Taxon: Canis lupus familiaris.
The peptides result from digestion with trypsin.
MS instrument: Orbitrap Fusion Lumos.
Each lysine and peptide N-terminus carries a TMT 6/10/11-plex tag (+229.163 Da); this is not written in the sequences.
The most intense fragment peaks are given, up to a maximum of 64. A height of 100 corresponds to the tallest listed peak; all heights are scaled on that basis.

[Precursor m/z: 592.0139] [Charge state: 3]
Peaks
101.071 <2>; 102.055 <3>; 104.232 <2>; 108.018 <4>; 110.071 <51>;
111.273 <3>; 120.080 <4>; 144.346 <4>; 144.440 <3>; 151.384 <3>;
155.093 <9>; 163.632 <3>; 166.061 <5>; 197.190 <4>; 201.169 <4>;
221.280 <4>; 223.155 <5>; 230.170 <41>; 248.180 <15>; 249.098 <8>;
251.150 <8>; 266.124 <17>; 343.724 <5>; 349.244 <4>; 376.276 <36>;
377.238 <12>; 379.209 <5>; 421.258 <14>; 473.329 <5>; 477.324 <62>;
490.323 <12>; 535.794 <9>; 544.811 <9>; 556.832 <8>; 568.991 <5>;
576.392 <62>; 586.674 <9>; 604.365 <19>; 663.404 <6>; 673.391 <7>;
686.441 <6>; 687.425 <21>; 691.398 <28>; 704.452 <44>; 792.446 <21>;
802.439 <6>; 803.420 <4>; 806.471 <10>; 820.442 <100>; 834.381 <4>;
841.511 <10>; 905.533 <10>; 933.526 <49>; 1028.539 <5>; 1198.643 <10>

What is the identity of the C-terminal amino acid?
Lysine, K.

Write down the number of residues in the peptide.
Residue count: 11.

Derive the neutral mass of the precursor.
1773.020 Da, which is the difference m/z − 1.00728 multiplied by 3.

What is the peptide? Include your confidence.
FLNSEIHQVTK (confident, 99%)

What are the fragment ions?
- 101.071: Q immonium
- 102.055: E immonium
- 110.071: H immonium
- 120.080: F immonium
- 223.155: internal IH-CO
- 230.170: tag ion
- 251.150: internal IH
- 266.124: internal HQ
- 343.724: y(4)-H2O++
- 349.244: a(1)+
- 376.276: y(1)+
- 377.238: b(1)+
- 379.209: internal IHQ
- 421.258: y(5)++
- 477.324: y(2)+
- 490.323: b(2)+
- 535.794: b(7)++
- 576.392: y(3)+
- 604.365: b(3)+
- 663.404: a(4)+
- 673.391: b(4)-H2O+
- 686.441: y(4)-H2O+
- 687.425: y(4)-NH3+
- 691.398: b(4)+
- 704.452: y(4)+
- 792.446: a(5)+
- 803.420: b(5)-NH3+
- 820.442: b(5)+
- 841.511: y(5)+
- 905.533: a(6)+
- 933.526: b(6)+
- 1198.643: b(8)+

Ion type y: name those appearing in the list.
y1, y2, y3, y4 and y5.

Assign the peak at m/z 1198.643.
m/z 1198.643 is identified as b(8)+, representing the first 8 residues (FLNSEIHQ), charge 1+.

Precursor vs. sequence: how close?
Error +0.5 ppm vs. calculated m/z 592.0136.

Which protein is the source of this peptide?
TBC1 domain family member 2A (TBC1D2, A0A8P0PQJ0), residues 469 to 479; number of other genes with the same peptide: 2.